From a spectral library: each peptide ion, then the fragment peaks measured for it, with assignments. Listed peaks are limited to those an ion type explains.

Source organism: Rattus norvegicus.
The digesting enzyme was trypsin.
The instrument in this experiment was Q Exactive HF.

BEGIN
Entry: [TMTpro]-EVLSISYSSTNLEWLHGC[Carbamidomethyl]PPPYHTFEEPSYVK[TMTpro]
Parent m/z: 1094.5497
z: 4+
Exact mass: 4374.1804
MZ | Height | label
:-: | :-: | :-:
110.071 | 311 | imm(H)
136.075 | 212 | imm(Y)
159.092 | 74 | imm(W)
434.257 | 102 | b1
447.226 | 59 | internal PSYV
451.319 | 391 | y1
533.325 | 107 | b2
550.387 | 177 | y2
646.409 | 183 | b3
713.452 | 99 | y3
733.441 | 171 | b4
800.487 | 91 | y4
828.515 | 107 | b5-H2O
846.524 | 237 | b5
897.535 | 1000 | y5
915.546 | 221 | b6-H2O
933.556 | 241 | b6
1026.580 | 124 | y6
1078.611 | 183 | b7-H2O
1096.619 | 80 | b7
1155.625 | 108 | y7
1183.651 | 170 | b8
1302.691 | 153 | y8
1353.722 | 63 | b10-H2O
1403.734 | 136 | y9
1540.796 | 61 | y10
1598.853 | 213 | b12
1727.904 | 77 | b13
1897.964 | 188 | y13
1913.981 | 86 | b14
1977.007 | 104 | y14-H2O
1995.017 | 450 | y14
2212.072 | 140 | y16
2221.148 | 87 | b17
2349.126 | 202 | y17
2353.180 | 161 | a18
2381.175 | 490 | b18
2835.397 | 116 | b22
3056.496 | 98 | b24-NH3
3073.508 | 92 | b24
END
Confidence: 99%

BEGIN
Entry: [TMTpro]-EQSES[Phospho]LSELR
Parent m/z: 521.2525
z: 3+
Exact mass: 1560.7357
MZ | Height | label
:-: | :-: | :-:
158.092 | 93 | y1-NH3
175.119 | 306 | y1
189.087 | 64 | internal SE-CO
199.071 | 130 | internal SE-H2O
217.081 | 137 | internal SE
271.176 | 102 | y2-NH3
288.203 | 527 | y2
305.214 | 264 | intact tag
406.262 | 123 | a1
417.245 | 212 | y3
434.256 | 989 | b1
486.268 | 54 | y4-H2O
504.277 | 1000 | y4
534.319 | 74 | a2
545.290 | 39 | b2-NH3
562.315 | 552 | b2
617.361 | 268 | y5
621.353 | 42 | a3
631.336 | 237 | b3-H2O
632.326 | 61 | b3-NH3
649.346 | 307 | b3
686.382 | 764 | y6-H3PO4
778.390 | 87 | b4
784.361 | 54 | y6
815.424 | 378 | y7-H3PO4
847.411 | 287 | b5-H3PO4
902.456 | 295 | y8-H3PO4
END
Confidence: 99%

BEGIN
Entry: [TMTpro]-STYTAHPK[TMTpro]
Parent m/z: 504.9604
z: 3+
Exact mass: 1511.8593
MZ | Height | label
:-: | :-: | :-:
110.071 | 1000 | imm(H)
136.076 | 69 | imm(Y)
274.690 | 62 | y2++
305.214 | 133 | intact tag
343.219 | 28 | y3++
392.248 | 110 | b1
451.320 | 257 | y1
493.294 | 83 | b2
548.372 | 644 | y2
656.357 | 106 | b3
729.411 | 27 | a4
739.395 | 107 | b4-H2O
757.404 | 284 | b4
800.446 | 59 | a5
810.432 | 114 | b5-H2O
828.441 | 336 | b5
END
Confidence: 99%

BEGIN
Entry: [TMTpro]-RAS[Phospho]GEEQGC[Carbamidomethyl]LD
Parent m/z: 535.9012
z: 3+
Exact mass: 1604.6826
MZ | Height | label
:-: | :-: | :-:
247.129 | 510 | y2
305.214 | 406 | intact tag
329.701 | 247 | b4-H3PO4++
350.179 | 163 | b3++
394.222 | 239 | b5-H3PO4++
601.373 | 458 | b3-H3PO4
885.413 | 652 | b5
916.480 | 437 | b6-H3PO4
986.463 | 261 | a6
996.443 | 228 | b6-H2O
1014.456 | 1000 | b6
1044.537 | 502 | b7-H3PO4
1101.559 | 973 | b8-H3PO4
1114.519 | 214 | a7
1142.514 | 560 | b7
1199.536 | 868 | b8
1261.591 | 453 | b9-H3PO4
1331.571 | 553 | a9
1359.568 | 206 | b9
END
Confidence: 99%